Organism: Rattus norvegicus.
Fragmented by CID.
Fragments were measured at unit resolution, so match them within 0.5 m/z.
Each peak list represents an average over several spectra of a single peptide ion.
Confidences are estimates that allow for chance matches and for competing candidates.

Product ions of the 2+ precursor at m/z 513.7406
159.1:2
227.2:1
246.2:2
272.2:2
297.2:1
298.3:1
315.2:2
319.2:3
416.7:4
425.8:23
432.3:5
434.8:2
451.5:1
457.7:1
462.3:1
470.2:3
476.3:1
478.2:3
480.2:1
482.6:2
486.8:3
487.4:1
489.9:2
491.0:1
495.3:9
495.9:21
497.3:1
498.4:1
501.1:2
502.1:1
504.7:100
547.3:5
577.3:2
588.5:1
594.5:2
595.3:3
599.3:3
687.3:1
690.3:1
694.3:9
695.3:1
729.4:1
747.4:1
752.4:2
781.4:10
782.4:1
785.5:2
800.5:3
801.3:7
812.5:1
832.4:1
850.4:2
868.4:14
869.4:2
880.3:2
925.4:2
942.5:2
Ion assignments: 319.2: y3+ +GDK, 432.3: y4+ +L, 547.3: y5+ +D, 694.3: y6+ +F, 781.4: y7+ +S, 868.4: y8+ +S, 434.8: y8++, 595.3: b6+, 425.8: y8-H2O++, 504.7: prec-H2O++, 695.3: y6+ isotope, 782.4: y7+ isotope, 869.4: y8+ isotope
Call: TGSSFDLGDK, probability 99%
Modifications: none
Monoisotopic mass: 1025.4666 Da
Matched intensity: 63%
Residues the ladder does not order: T1-G2, G8-K10